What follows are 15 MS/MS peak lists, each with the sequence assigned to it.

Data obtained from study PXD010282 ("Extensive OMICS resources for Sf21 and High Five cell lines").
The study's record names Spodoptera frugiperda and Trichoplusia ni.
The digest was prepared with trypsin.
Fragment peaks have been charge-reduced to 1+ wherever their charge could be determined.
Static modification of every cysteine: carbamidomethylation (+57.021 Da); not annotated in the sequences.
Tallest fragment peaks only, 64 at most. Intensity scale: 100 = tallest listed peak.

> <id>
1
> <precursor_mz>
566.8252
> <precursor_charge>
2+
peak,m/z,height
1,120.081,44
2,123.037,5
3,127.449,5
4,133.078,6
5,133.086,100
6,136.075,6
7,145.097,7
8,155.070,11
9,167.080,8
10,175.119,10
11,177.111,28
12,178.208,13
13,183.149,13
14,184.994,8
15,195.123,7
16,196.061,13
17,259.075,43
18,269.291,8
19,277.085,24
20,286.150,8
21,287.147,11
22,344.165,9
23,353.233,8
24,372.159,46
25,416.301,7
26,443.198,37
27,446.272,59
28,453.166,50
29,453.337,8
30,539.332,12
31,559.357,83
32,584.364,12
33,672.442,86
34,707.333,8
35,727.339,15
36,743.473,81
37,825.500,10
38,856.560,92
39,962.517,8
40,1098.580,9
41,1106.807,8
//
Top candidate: EM[Oxidation]LAILGTLR
ID confidence: secure
Close rivals: none in contention
Annotation: 175.119 y1 | 259.075 b2-H2O | 277.085 b2 | 372.159 b3-H2O | 443.198 b4-H2O | 446.272 y4 | 559.357 y5 | 672.442 y6 | 743.473 y7 | 856.560 y8

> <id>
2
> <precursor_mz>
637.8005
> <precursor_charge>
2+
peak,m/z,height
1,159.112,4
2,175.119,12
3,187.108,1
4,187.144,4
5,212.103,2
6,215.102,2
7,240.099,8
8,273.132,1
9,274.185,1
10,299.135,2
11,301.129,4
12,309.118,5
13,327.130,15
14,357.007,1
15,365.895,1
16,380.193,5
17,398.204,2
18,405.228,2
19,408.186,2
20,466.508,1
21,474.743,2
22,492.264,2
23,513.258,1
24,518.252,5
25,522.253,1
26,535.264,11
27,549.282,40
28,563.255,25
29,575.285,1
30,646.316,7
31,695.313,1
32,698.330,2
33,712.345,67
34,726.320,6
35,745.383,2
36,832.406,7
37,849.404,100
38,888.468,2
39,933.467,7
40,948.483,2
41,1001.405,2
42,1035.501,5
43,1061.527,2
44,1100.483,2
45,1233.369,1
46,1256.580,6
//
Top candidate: [Gln->pyro-Glu]-QQSVHYGSMVR
ID confidence: secure
Close rivals: none in contention
Annotation: 159.112 internal-SV-CO | 175.119 y1 | 187.108 internal-SV | 212.103 a2 | 240.099 b2 | 273.132 b5-H2O++ | 274.185 y2 | 299.135 a3 | 301.129 internal-HY | 309.118 b3-H2O | 327.130 b3 | 405.228 y3 | 408.186 b4-H2O | 474.743 y8++ | 492.264 y4 | 518.252 y9++ | 535.264 a5 | 549.282 y5 | 563.255 b5 | 695.313 y6-NH3 | 698.330 a6 | 712.345 y6 | 726.320 b6 | 849.404 y7 | 948.483 y8 | 1001.405 b9 | 1035.501 y9 | 1100.483 b10

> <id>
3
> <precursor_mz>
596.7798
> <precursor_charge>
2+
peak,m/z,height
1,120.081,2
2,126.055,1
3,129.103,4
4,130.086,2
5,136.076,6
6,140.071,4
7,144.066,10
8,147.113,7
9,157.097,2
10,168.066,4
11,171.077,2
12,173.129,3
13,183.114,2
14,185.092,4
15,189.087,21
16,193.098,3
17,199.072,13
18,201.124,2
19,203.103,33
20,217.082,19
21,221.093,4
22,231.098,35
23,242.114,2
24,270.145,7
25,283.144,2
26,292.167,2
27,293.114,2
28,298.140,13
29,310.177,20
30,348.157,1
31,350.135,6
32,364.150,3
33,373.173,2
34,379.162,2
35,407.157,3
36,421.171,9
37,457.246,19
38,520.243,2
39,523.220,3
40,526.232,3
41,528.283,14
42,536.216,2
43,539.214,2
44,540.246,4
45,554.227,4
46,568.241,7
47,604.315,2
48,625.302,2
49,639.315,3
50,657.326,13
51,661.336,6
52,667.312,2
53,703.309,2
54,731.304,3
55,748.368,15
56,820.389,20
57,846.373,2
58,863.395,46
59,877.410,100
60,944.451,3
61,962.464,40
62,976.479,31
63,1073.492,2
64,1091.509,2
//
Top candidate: DTVGYEAFYK
ID confidence: secure
Close rivals: none in contention
Annotation: 120.081 immonium F | 129.103 y1-H2O | 130.086 y1-NH3 | 136.076 immonium Y | 147.113 y1 | 157.097 internal-VG | 173.129 internal-TV-CO | 183.114 internal-TV-H2O | 189.087 a2 | 193.098 internal-GY-CO | 199.072 b2-H2O | 201.124 internal-TV | 217.082 b2 | 221.093 internal-GY | 292.167 y2-H2O | 293.114 internal-YE | 298.140 b3-H2O | 310.177 y2 | 348.157 internal-EAF | 350.135 internal-GYE | 364.150 internal-YEA | 373.173 b4 | 421.171 internal-GYEA | 457.246 y3 | 528.283 y4 | 639.315 y5-H2O | 657.326 y5 | 820.389 y6 | 877.410 y7 | 976.479 y8

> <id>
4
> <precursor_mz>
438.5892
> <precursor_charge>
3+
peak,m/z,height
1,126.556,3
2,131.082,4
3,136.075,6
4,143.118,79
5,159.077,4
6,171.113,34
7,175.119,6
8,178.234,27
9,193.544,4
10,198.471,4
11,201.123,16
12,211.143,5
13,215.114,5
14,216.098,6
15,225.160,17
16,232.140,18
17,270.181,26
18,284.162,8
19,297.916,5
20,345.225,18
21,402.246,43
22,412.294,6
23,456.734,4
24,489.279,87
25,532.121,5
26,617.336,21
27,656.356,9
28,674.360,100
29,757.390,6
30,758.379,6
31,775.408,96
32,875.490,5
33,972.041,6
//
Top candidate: GLVGLVTGGASGLGR
ID confidence: secure
Close rivals: none in contention
Annotation: 131.082 internal-TG-CO | 143.118 a2 | 159.077 internal-TG | 171.113 b2 | 175.119 y1 | 201.123 internal-VT | 215.114 y2-NH3 | 216.098 internal-TGG | 232.140 y2 | 270.181 b3 | 345.225 y3 | 402.246 y4 | 489.279 y5 | 617.336 y7 | 674.360 y8 | 757.390 y9-H2O | 758.379 y9-NH3 | 775.408 y9

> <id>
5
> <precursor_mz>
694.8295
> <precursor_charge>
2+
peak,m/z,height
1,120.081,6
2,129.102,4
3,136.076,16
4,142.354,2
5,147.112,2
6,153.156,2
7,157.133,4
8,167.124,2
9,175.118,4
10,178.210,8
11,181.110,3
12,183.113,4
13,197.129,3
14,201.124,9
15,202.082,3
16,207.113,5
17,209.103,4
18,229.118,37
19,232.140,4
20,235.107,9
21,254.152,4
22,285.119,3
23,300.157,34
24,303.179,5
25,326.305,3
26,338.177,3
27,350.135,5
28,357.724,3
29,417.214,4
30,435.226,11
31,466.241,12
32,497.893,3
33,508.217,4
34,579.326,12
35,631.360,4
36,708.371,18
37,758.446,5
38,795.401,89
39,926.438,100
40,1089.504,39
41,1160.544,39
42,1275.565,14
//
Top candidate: LDAYM[Oxidation]AELYAGR
ID confidence: secure
Close rivals: none in contention
Annotation: 136.076 immonium Y | 175.118 y1 | 201.124 a2 | 207.113 internal-AY-CO | 229.118 b2 | 232.140 y2 | 235.107 internal-AY | 300.157 b3 | 303.179 y3 | 350.135 internal-DAY | 466.241 y4 | 579.326 y5 | 708.371 y6 | 926.438 y8 | 1089.504 y9 | 1160.544 y10 | 1275.565 y11

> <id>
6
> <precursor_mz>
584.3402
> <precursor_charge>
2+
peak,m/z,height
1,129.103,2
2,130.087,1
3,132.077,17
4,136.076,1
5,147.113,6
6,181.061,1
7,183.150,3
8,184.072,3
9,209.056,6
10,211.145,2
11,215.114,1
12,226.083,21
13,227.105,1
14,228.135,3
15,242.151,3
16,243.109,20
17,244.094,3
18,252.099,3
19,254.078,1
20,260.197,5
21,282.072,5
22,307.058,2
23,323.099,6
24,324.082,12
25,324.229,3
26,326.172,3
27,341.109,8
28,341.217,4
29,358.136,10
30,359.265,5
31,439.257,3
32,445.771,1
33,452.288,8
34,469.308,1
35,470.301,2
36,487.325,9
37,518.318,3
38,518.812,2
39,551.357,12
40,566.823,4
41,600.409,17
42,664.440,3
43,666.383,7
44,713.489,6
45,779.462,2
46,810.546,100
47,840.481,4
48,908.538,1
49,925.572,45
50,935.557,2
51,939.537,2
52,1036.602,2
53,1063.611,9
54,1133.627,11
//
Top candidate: NQDPILQVLK
ID confidence: secure
Close rivals: none in contention
Annotation: 129.103 y1-H2O | 130.087 y1-NH3 | 147.113 y1 | 183.150 internal-PI-CO | 211.145 internal-PI | 215.114 a2 | 226.083 b2-NH3 | 228.135 internal-QV | 242.151 internal-LQ | 243.109 b2 | 244.094 internal-QD | 260.197 y2 | 324.229 internal-PIL | 326.172 internal-DPI | 341.109 b3-NH3 | 341.217 internal-LQV | 358.136 b3 | 359.265 y3 | 439.257 internal-DPIL | 452.288 internal-PILQ | 470.301 y4-NH3 | 487.325 y4 | 518.318 y9-H2O++ | 551.357 internal-PILQV | 600.409 y5 | 664.440 internal-PILQVL | 713.489 y6 | 810.546 y7 | 908.538 y8-NH3 | 925.572 y8 | 1036.602 y9-NH3

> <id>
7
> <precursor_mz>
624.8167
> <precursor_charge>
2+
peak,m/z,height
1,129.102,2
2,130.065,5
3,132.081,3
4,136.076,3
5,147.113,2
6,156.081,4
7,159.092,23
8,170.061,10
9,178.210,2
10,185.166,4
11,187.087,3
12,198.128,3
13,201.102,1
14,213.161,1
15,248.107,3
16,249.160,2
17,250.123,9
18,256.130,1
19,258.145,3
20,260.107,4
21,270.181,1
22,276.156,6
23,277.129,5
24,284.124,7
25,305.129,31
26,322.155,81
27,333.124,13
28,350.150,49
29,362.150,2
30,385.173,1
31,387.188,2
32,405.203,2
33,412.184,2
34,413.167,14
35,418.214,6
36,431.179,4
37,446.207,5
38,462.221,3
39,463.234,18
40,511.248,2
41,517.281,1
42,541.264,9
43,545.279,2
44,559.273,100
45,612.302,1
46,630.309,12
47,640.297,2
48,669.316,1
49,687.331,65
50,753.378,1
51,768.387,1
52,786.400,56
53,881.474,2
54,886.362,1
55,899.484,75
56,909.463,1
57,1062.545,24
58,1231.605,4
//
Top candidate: WYLVGAPGEEK
ID confidence: secure
Close rivals: none in contention
Annotation: 129.102 y1-H2O | 136.076 immonium Y | 147.113 y1 | 159.092 immonium W | 185.166 internal-LV-CO | 213.161 internal-LV | 258.145 y2-H2O | 270.181 internal-LVG | 276.156 y2 | 284.124 internal-PGE | 322.155 a2 | 350.150 b2 | 387.188 y3-H2O | 405.203 y3 | 413.167 internal-PGEE | 462.221 y4 | 463.234 b3 | 541.264 y5-H2O | 559.273 y5 | 612.302 y6-H2O | 630.309 y6 | 669.316 y7-H2O | 687.331 y7 | 768.387 y8-H2O | 786.400 y8 | 881.474 y9-H2O | 899.484 y9 | 1062.545 y10

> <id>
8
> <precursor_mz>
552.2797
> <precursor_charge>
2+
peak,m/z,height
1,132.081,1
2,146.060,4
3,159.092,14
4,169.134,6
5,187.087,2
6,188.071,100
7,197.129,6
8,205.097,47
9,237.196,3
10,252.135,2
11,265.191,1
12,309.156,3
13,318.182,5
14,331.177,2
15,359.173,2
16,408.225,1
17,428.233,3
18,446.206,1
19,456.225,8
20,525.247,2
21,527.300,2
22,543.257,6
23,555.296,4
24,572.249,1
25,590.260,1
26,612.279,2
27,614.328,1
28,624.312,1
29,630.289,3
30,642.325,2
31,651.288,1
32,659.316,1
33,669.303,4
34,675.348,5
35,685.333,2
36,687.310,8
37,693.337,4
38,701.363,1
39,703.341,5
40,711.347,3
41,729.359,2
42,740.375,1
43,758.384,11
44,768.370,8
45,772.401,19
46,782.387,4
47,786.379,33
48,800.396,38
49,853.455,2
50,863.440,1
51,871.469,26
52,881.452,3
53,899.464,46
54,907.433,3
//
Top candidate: VPPGGFSSGLW
ID confidence: secure
Close rivals: none in contention
Annotation: 159.092 immonium W | 169.134 a2 | 187.087 y1-H2O | 197.129 b2 | 205.097 y1 | 252.135 internal-PPG | 309.156 internal-PPGG | 318.182 y2 | 359.173 internal-PGGF | 408.225 b5 | 446.206 internal-PGGFS | 456.225 internal-PPGGF | 527.300 a6 | 543.257 internal-PPGGFS | 555.296 b6 | 614.328 a7 | 624.312 b7-H2O | 642.325 b7 | 701.363 a8 | 711.347 b8-H2O | 729.359 b8 | 758.384 a9 | 768.370 b9-H2O | 786.379 b9 | 871.469 a10 | 881.452 b10-H2O | 899.464 b10 | 907.433 y9

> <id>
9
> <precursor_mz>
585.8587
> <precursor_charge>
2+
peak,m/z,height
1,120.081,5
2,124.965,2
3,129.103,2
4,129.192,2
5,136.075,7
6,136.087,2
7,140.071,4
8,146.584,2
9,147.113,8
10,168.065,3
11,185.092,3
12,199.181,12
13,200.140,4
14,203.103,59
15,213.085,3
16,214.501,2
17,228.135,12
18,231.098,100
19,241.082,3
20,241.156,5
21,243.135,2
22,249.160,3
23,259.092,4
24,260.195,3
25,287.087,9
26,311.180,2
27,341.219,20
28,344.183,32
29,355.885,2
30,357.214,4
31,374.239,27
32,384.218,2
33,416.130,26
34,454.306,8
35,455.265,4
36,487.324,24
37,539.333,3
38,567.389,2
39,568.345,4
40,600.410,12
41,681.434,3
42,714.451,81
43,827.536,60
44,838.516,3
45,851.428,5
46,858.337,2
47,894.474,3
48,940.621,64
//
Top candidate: TELINLINLK
ID confidence: secure
Close rivals: none in contention
Annotation: 129.103 y1-H2O | 147.113 y1 | 200.140 internal-IN-CO | 203.103 a2 | 213.085 b2-H2O | 228.135 internal-IN | 231.098 b2 | 243.135 internal-EL | 260.195 y2 | 341.219 internal-LIN | 344.183 b3 | 357.214 y3-NH3 | 374.239 y3 | 454.306 internal-LINL | 455.265 internal-NLIN | 487.324 y4 | 600.410 y5 | 714.451 y6 | 827.536 y7 | 940.621 y8

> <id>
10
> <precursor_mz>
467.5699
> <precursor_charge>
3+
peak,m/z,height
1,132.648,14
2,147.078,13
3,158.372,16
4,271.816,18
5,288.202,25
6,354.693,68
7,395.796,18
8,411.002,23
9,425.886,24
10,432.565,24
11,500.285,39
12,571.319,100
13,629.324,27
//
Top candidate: RATIEHEM[Oxidation]ELR
ID confidence: probable
Close rivals: none in contention
Annotation: 288.202 y2 | 354.693 b6++ | 500.285 y4-CH4SO | 571.319 b5 | 629.324 y5-CH4SO

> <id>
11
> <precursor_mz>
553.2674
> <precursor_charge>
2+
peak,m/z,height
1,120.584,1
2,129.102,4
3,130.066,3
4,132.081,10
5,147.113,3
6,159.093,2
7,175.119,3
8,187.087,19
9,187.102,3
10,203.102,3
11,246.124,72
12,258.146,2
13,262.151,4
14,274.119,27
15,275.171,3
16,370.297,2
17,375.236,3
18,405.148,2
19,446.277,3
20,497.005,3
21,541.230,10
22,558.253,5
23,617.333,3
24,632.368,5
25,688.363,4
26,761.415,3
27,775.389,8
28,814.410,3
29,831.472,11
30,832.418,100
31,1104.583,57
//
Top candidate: SWGSADNIQK
ID confidence: secure
Close rivals: none in contention
Annotation: 129.102 y1-H2O | 147.113 y1 | 159.093 immonium W | 246.124 a2 | 258.146 y2-NH3 | 274.119 b2 | 275.171 y2 | 617.333 y5 | 688.363 y6 | 775.389 y7 | 814.410 y8-H2O | 832.418 y8

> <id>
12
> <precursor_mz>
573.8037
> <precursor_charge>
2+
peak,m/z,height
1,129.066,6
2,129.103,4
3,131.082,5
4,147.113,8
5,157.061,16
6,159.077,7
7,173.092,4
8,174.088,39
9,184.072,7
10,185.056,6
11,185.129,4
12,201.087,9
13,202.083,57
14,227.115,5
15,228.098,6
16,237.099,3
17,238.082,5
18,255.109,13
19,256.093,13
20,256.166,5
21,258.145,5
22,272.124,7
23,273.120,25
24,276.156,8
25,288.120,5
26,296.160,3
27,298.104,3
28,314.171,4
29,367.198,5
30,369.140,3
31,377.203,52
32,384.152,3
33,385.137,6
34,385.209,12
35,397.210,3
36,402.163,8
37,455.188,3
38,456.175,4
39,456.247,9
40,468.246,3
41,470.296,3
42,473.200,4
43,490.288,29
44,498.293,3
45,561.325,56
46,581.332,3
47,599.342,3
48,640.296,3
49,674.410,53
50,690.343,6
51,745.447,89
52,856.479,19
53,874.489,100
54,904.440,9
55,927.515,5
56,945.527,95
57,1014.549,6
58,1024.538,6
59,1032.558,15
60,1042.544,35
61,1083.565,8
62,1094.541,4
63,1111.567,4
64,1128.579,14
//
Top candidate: NSAEALAITEK
ID confidence: secure
Close rivals: none in contention
Annotation: 129.103 y1-H2O | 131.082 internal-SA-CO | 147.113 y1 | 159.077 internal-SA | 173.092 internal-AE-CO | 174.088 a2 | 184.072 b2-H2O | 185.056 b2-NH3 | 185.129 internal-AL | 201.087 internal-AE | 202.083 b2 | 255.109 b3-H2O | 256.093 b3-NH3 | 256.166 internal-ALA | 258.145 y2-H2O | 272.124 internal-AEA | 273.120 b3 | 276.156 y2 | 288.120 internal-SAE | 296.160 internal-EAL-H2O | 314.171 internal-EAL | 377.203 y3 | 384.152 b4-H2O | 385.137 b4-NH3 | 385.209 internal-AEAL | 402.163 b4 | 455.188 b5-H2O | 456.175 b5-NH3 | 473.200 b5 | 490.288 y4 | 561.325 y5 | 640.296 b7-NH3 | 674.410 y6 | 745.447 y7 | 856.479 y8-H2O | 874.489 y8 | 927.515 y9-H2O | 945.527 y9 | 1014.549 y10-H2O | 1032.558 y10

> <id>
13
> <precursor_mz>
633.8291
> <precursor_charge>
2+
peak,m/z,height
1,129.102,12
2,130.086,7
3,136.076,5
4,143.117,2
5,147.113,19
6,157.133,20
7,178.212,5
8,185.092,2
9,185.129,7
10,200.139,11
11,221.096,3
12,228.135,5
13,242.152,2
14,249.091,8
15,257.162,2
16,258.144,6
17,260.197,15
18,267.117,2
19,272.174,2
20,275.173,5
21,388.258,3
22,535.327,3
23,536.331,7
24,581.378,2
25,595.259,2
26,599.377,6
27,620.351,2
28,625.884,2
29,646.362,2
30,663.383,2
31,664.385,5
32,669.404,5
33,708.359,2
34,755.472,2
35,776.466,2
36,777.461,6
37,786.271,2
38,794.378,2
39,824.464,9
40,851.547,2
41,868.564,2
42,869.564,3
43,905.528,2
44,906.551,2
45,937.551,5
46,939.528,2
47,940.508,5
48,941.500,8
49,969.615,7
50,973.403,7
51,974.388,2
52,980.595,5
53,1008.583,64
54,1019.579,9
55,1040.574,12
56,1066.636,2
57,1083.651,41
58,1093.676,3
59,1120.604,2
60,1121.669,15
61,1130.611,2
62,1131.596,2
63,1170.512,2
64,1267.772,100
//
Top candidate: M[Oxidation]TNQLQFLQK
ID confidence: probable
Close rivals: none in contention
Annotation: 129.102 y1-H2O | 130.086 y1-NH3 | 147.113 y1 | 185.092 b2-CH4SO | 221.096 a2 | 249.091 b2 | 257.162 y2-H2O | 258.144 y2-NH3 | 275.173 y2 | 388.258 y3 | 535.327 y4 | 646.362 y5-NH3 | 663.383 y5 | 776.466 y6

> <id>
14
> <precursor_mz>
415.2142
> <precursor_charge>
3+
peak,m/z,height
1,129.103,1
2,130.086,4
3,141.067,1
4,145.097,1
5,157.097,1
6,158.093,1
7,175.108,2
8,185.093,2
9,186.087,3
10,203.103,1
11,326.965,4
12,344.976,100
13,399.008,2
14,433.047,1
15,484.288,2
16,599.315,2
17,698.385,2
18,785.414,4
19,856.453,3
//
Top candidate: TTANASVDHLSK
ID confidence: secure
Close rivals: none in contention
Annotation: 129.103 y1-H2O | 130.086 y1-NH3 | 175.108 a2 | 185.093 b2-H2O | 203.103 b2 | 484.288 y4 | 599.315 y5 | 698.385 y6 | 785.414 y7 | 856.453 y8

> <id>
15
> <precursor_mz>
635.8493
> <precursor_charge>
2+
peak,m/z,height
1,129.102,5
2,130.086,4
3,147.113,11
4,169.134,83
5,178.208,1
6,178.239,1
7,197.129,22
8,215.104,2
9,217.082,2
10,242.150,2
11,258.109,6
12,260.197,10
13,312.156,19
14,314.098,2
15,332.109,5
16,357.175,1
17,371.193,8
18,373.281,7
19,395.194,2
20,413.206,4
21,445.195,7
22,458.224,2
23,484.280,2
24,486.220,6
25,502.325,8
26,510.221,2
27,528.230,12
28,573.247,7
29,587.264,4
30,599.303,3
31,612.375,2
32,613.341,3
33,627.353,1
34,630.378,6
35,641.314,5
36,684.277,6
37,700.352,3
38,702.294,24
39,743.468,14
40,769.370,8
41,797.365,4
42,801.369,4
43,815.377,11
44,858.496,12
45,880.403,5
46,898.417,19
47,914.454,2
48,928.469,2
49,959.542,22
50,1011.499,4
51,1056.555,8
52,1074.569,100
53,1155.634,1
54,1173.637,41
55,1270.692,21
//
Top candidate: EIQSDVELPLK
ID confidence: probable
Close rivals: none in contention
Annotation: 129.102 y1-H2O | 130.086 y1-NH3 | 147.113 y1 | 260.197 y2 | 371.193 b3 | 458.224 b4 | 573.247 b5 | 801.369 b7 | 914.454 b8 | 1011.499 b9 | 1270.692 p